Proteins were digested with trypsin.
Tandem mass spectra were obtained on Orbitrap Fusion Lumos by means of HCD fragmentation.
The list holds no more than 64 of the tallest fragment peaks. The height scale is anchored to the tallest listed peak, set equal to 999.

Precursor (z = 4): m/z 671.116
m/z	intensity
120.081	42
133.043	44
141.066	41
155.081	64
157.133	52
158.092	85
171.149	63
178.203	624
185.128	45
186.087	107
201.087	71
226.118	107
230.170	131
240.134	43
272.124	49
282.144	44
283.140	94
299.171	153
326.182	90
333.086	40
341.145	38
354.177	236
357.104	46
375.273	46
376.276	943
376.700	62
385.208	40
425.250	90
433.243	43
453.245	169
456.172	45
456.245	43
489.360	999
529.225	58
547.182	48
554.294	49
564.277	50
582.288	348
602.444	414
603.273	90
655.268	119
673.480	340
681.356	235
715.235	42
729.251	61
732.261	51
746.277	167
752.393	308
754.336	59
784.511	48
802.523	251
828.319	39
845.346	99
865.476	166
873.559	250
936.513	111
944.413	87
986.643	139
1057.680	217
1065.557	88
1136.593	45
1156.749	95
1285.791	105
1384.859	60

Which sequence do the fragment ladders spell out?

Charge 4+ and m/z 671.116 put the neutral mass of the precursor at 2680.435 Da.

y-ion ladder, read starting at the C-terminus, from H2O plus a proton (19.018):
y1 376.276: +357.258 = K(+229.16)
y2 489.360: +113.084 = L/I
y3 602.444: +113.084 = L/I
y4 673.480: +71.036 = A
y5 802.523: +129.043 = E
y6 873.559: +71.036 = A
y7 986.643: +113.084 = L/I
y8 1057.680: +71.037 = A
y9 1156.749: +99.069 = V
y10 1285.791: +129.042 = E
y11 1384.859: +99.068 = V
Difference between MH+ and the last y ion: 1296.58 = a gap that this step does not resolve

b series, read from the N-terminus, beginning at a proton (1.007):
b2 186.087: +185.080 = a gap that may be A + N, or G + Q (this step gives no order)
b3 299.171: +113.084 = L/I
b5 529.225: +230.054 = maybe D + D
b7 746.277: +217.052 = a gap that may be C(+57.02) + G (this step gives no order)
b8 845.346: +99.069 = V
b9 944.413: +99.067 = V

From b 944.413, y 1384.859 and the neutral mass: 353.18 = a gap that this step does not resolve

Partial sequence: <185.080>L<230.054><217.052>VV<353.18>VEVALAEALLK[+229.1629]. I and L are not distinguished.

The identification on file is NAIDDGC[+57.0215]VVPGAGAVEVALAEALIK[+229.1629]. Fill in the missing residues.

NA weighs 185.080, for the gap of 185.080.
DD weighs 230.054, for the gap of 230.054.
GC[+57.0215] weighs 217.052, for the gap of 217.052.
PGAGA weighs 353.170, for the gap of 353.18.
Whole peptide: calculated 2680.431 Da, measured 2680.435.

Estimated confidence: 0.99
Peak identities: 376.276 [y1 +K[+229.1629]], 489.360 [y2 +I], 602.444 [y3 +L], 673.480 [y4 +A], 802.523 [y5 +E], 873.559 [y6 +A], 986.643 [y7 +L], 1057.680 [y8 +A], 1156.749 [y9 +V], 1285.791 [y10 +E], 1384.859 [y11 +V], 186.087 [b2 +NA], 299.171 [b3 +I], 529.225 [b5 +DD], 746.277 [b7 +GC[+57.0215]], 845.346 [b8 +V], 944.413 [b9 +V], 784.511 [y5-H2O], 282.144 [b3-NH3], 729.251 [b7-NH3], 828.319 [b8-NH3], 158.092 [a2], 155.081 [internal-PG], 157.133 [internal-AI-CO], 185.128 [internal-AI], 201.087 [internal-AE], 226.118 [internal-PGA], 272.124 [internal-AEA], 283.140 [internal-PGAG], 333.086 [internal-DGC[+57.0215]], 354.177 [internal-PGAGA], 385.208 [internal-ALAE], 453.245 [internal-PGAGAV], 133.043 [imm. C(cam)], 230.170 [tag ion]